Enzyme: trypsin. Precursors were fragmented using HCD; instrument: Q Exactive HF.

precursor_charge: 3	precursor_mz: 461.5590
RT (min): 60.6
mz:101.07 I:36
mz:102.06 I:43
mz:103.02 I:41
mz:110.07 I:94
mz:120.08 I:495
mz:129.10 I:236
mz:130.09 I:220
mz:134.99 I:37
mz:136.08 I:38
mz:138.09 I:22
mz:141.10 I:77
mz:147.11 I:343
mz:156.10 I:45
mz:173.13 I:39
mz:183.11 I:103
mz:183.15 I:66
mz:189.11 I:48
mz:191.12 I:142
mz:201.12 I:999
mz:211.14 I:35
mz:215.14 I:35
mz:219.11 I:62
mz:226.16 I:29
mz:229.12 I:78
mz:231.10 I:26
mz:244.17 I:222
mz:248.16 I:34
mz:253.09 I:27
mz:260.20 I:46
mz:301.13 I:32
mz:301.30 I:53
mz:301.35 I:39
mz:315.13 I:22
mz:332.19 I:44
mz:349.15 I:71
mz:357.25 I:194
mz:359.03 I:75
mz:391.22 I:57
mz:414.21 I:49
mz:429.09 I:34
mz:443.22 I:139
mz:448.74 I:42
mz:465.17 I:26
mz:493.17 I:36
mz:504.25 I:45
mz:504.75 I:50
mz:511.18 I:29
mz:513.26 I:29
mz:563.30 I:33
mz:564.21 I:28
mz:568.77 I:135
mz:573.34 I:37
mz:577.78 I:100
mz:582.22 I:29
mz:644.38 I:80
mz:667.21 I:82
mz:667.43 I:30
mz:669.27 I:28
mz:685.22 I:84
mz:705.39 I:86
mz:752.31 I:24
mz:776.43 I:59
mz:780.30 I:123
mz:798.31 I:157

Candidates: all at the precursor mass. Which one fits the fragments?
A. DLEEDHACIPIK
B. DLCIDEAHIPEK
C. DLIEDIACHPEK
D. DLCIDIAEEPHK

Choose A, DLEEDHACIPIK.

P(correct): 99%
Ion assignments: immonium E at 102.06, immonium H at 110.07, y1-H2O+ at 129.10, y1-NH3+ at 130.09, y1+ at 147.11, internal IP-CO at 183.15, a2+ at 201.12, internal IP at 211.14, b2+ at 229.12, internal DH at 253.09, y2+ at 260.20, y3+ at 357.25, y7++ at 391.22, y8++ at 448.74, y9-H2O++ at 504.25, y9-H2O++ isotope at 504.75, internal EEDH at 511.18, y9++ at 513.26, y10-H2O++ at 568.77, y5+ at 573.34, y10++ at 577.78, y6+ at 644.38